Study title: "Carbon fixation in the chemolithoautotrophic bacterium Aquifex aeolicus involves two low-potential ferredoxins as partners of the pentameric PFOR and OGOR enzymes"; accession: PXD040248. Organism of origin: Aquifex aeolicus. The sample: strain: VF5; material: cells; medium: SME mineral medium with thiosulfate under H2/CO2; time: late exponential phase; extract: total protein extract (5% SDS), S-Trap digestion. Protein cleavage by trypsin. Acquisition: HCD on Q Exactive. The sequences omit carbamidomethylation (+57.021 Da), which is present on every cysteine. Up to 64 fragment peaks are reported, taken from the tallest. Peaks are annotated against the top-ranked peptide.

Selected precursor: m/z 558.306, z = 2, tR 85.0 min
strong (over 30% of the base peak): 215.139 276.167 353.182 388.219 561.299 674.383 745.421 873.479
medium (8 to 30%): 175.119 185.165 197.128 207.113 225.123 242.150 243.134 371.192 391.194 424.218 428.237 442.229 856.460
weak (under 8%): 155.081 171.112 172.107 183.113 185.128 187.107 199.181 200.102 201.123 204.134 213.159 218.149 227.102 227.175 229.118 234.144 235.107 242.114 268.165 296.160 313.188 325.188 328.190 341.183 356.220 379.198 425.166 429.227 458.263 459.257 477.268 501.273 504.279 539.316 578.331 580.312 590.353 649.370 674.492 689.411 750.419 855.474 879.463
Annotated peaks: y1 = 175.119; y2 = 276.167; y3 = 391.194; y4 = 504.279; y5 = 561.299; y6 = 674.383; y7 = 745.421; y8 = 873.479; b2 = 243.134; b3 = 371.192; b4 = 442.229; y8-18 = 855.474; y8-17 = 856.460; y8-18^2 = 428.237; b2-18 = 225.123; b3-18 = 353.182; b4-18 = 424.218; a2 = 215.139; int LG = 171.112; int QA-28 = 172.107; int AL = 185.128; int QA = 200.102; int ID-28 = 201.123; int ID = 229.118; int LQ = 242.150; int LQA = 313.188
Proposed peptide: ELQALGIDTR (99%)
Monoisotopic mass: 1114.5982 Da | Share of listed intensity explained: 74% | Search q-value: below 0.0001 | Organism: Aquifex aeolicus | Stretches of unproven order: E1-L2